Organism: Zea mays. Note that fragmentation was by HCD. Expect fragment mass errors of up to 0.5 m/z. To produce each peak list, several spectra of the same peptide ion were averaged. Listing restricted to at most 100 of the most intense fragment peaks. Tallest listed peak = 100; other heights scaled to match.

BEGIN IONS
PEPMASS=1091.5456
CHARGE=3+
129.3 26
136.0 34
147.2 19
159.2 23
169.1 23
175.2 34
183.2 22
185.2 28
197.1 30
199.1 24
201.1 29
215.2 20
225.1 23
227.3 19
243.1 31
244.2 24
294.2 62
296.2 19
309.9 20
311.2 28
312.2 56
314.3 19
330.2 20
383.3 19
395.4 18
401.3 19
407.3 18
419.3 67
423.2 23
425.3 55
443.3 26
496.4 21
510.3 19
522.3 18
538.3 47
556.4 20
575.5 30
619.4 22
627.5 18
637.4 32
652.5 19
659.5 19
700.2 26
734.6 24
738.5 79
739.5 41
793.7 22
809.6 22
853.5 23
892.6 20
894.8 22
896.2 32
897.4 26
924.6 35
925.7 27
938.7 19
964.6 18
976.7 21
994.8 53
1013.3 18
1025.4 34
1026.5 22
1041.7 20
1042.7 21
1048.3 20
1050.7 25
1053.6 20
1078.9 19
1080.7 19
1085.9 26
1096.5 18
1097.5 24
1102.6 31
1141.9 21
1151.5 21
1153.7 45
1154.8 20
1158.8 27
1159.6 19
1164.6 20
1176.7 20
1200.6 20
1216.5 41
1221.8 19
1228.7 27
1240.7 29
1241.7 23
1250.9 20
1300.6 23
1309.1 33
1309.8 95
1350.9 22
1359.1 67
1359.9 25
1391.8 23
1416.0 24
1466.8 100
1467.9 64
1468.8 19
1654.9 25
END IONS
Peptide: DKSLLVWDLTNPVHSTPESGATADYGVPFR
How sure: very strong, 99%
Mods: none; Molecular formula: C147H222N38O47; Bond coverage: 17 of 29
Ion assignments:
y(14) 1466.8
y(6) 738.5
y(25)(2+) 1359.1
y(3) 419.3
y(14) iso1 1467.9
y(19)(2+) 994.8
y(11) 1153.7
y(6) iso1 739.5
y(23)(2+) 1216.5
y(8) 924.6
immonium Y 136.0
y(1) 175.2
y(9) 1025.4
y(24)(2+) 1309.1
y(17)(2+) 896.2
y(5) 575.5
y(12) 1240.7
y(22)(2+) 1158.8
precursor-H2O(3+) 1085.9
y(16) 1654.9
immonium W 159.2
y(7) or b(15)(2+) 853.5
y(12) iso1 1241.7
y(9) iso1 1026.5
a(9) or y(20)-H2O(2+) 1042.7
y(11) iso1 1154.8
b(9)-NH3 or y(29)(3+) 1053.6
y(3)-H2O 401.3
y(10) 1096.5